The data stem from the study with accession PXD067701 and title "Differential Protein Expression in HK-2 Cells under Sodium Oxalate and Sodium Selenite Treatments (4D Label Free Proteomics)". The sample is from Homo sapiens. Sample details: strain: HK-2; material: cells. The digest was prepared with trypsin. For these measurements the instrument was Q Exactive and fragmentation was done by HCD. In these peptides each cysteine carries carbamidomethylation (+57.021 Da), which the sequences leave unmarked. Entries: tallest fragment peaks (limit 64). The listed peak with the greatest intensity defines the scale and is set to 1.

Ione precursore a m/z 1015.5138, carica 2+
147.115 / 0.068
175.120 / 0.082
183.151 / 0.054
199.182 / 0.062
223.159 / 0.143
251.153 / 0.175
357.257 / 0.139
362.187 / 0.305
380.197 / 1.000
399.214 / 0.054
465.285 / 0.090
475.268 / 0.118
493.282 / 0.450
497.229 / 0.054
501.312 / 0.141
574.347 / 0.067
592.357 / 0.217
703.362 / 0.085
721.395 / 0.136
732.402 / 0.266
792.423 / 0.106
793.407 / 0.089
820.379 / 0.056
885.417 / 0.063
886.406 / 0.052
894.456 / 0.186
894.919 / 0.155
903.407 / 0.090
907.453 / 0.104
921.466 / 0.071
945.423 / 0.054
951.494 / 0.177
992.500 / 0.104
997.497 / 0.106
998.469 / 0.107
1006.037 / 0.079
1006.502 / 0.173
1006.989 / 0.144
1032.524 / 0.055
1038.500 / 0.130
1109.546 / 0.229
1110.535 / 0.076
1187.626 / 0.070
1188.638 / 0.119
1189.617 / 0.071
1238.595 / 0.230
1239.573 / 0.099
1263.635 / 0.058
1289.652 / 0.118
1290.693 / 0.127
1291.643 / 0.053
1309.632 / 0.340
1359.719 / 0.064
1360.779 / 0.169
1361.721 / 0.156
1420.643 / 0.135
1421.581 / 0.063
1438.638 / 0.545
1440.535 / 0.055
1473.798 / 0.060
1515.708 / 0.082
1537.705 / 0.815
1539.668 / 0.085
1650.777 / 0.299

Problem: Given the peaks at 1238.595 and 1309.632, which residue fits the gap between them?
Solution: Here the gap is 71.037, a match for alanine (A) with its residue mass of 71.037.

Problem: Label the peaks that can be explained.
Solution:
380.197,b3
1537.705,y14
1438.638,y13
493.282,b4
1309.632,y12
362.187,b3-H2O
1650.777,y15
1238.595,y11
1109.546,y10
592.357,b5
894.456,y16 2+
251.153,int LH
1006.502,precursor-H2O 2+
1006.989,precursor-NH3 2+
223.159,int LH-CO
501.312,y5
357.257,y3
721.395,b6
1420.643,y13-H2O
1038.500,y9
475.268,b4-H2O
792.423,b7
907.453,y8
992.500,b9
465.285,a4
793.407,y7
921.466,b8
147.115,y1
574.347,b5-H2O
885.417,y16-H2O 2+

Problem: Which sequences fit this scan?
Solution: {"ELHIVEAEAMNYEGSPIK": 0.99}

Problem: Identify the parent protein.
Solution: Nucleophosmin (NPM1, P06748), residues 56 to 73.

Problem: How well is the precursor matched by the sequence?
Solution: The error is +15.0 ppm relative to the theoretical m/z of 1015.4986.